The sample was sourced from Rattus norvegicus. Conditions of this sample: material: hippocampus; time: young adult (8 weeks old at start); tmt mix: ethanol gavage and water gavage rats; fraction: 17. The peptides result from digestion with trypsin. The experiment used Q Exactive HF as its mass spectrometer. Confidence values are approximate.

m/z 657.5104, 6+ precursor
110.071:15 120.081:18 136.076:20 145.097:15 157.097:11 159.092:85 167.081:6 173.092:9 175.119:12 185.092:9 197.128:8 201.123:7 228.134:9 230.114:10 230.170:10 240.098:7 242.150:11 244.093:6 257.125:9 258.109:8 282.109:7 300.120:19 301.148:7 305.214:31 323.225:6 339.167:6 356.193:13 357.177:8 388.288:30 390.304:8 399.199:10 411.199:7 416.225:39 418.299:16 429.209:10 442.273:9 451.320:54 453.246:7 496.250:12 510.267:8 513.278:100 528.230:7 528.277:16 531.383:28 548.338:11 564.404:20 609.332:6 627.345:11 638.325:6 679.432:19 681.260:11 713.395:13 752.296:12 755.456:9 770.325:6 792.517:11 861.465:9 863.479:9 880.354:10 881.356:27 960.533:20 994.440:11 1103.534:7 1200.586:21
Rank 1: TAGAQVVLNEQELQLWPSDLDK[+304.2071]PSSSESLPPGSR
Reliability: probable, 90%
Modifications: a TMTpro tag on K22
Elemental formula: C165[13C]7H276N44[15N]2O59
Precursor error: +0.0 ppm
Share of listed intensity explained: 61%
Backbone bonds with an ion: 12 of 33
Protein match: 2',3'-cyclic-nucleotide 3'-phosphodiesterase (Cnp, P13233)
Position in protein: 294-327
Taxon: Rattus norvegicus
Measured neutral mass: 3939.019 Da
Annotation: a2 145.097, internal PS-CO 157.097, W immonium 159.092, internal PS-H2O 167.081, b2 173.092, y1 175.119, internal PS 185.092, internal SL 201.123, internal QV 228.134, b3 230.114, internal EQ-H2O 240.098, internal LQ 242.150, internal NE 244.093, internal GAQ 257.125, internal EQ 258.109, internal PSD-H2O 282.109, internal PSD 300.120, b4 301.148, tag ion 305.214, internal PPGS 339.167, internal GAQV 356.193, internal LNE 357.177, y4-NH3 399.199, b5-H2O 411.199, y4 416.225, b5 429.209, y5-NH3 496.250, b6-H2O 510.267, y5 513.278, internal PSDLD 528.230, b6 528.277, internal DK[+304.2071] 548.338, b7-H2O 609.332, b7 627.345, y7 713.395, internal PSDLDK[+304.2071] 960.533, y11 1103.534, y12 1200.586